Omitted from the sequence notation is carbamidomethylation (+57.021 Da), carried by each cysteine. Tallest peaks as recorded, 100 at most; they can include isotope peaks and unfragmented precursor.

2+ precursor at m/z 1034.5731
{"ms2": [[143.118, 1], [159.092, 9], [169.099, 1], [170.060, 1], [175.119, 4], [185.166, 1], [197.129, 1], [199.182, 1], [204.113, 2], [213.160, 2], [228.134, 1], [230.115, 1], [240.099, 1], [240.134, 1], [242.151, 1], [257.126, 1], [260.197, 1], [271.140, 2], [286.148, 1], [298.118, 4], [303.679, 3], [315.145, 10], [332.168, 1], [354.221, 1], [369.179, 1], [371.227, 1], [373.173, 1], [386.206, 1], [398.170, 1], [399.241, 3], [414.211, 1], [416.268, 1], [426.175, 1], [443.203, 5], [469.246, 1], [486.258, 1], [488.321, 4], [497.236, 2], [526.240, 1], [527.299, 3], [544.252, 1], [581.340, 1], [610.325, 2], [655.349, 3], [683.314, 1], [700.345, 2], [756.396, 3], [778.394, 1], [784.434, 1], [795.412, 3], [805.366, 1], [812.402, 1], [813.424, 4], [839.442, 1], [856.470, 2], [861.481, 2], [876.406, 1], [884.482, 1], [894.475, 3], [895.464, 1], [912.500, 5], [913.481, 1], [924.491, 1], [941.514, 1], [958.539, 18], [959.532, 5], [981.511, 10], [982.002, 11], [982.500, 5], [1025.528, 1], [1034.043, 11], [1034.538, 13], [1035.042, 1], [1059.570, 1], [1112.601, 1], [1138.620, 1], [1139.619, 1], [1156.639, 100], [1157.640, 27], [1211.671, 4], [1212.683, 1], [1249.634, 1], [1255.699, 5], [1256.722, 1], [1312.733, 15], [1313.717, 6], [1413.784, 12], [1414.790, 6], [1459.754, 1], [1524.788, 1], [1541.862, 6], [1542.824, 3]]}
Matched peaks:
159.09,Imm-W
175.12,y1+
185.17,a2+
197.13,int. VP
213.16,b2+
230.12,int. QT
257.13,int. QQ
315.15,int. WQ
386.21,int. QTGV
399.24,b3+
443.20,int. WQQ
488.32,y4+
527.30,b4+
544.25,int. WQQT
655.35,b5+
756.40,b6+
795.41,b7-H2O+
813.42,b7+
861.48,y7+
894.48,b8-H2O+
895.46,b8-NH3+
912.50,b8+
941.51,y8-NH3+
958.54,y8+
1059.57,y9+
1138.62,y10-H2O+
1139.62,y10-NH3+
1156.64,y10+
1157.64,y10+ 13C
1255.70,y11+
1312.73,y12+
1413.78,y13+
1414.79,y13+ 13C
1524.79,y14-NH3+
1541.86,y14+
Peptide: LVWQQTGVPTPPFETVLR - 99%
PTMs: none
Formula: C97H150N24O26
Mass error: +7.9 ppm
Bond coverage: 12 of 17
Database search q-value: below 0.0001
Measured neutral mass: 2067.132 Da

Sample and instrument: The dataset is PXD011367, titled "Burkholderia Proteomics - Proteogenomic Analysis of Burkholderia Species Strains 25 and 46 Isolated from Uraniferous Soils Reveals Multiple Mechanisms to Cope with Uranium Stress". Derived from Burkholderia sp. H5.7(2011). Sample details: strain: SRS-46; genome: SAMN08567954; material: cells; treatment: untreated (no uranium); dose: 0 µM uranium; time: 1 day; medium: 4 M medium with 0.04% yeast extract. Peptides were generated by digestion with trypsin. Analysis was carried out on Q Exactive.